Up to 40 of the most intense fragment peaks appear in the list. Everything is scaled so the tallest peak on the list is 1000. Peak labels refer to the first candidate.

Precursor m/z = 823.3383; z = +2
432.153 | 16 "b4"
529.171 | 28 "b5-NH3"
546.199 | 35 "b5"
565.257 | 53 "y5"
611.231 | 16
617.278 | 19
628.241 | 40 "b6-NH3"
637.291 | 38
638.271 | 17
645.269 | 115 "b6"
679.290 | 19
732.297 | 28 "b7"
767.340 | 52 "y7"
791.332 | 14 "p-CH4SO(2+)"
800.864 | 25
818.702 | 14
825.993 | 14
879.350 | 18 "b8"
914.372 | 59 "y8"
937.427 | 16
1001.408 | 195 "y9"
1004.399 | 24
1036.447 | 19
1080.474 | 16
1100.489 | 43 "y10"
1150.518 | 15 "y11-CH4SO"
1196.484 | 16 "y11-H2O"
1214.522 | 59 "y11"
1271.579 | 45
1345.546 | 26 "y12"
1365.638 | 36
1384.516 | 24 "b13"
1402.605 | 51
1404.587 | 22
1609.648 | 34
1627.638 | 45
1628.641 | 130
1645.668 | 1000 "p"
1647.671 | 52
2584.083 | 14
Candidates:
1. DQGMNVSM[Oxidation]MADSTSR (98%)
Molecular formula: C61H104N20O27S3
Monoisotopic mass: 1644.6542 Da
Mass error: +4.8 ppm
Intensity explained: 73%
Backbone bonds with an ion: 8 of 14

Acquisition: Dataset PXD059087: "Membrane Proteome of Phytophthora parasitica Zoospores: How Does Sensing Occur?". This one is from Phytophthora nicotianae. Sample conditions: material: zoospore flagella membrane fraction; time: zoospore stage; medium: V8 liquid medium, then 2% water agar for 7 days, zoospores released in water; extract: membrane-enriched (Mem-PER), SDS-PAGE gel band in-gel tryptic digest. Digested with trypsin. Source instrument: timsTOF Pro.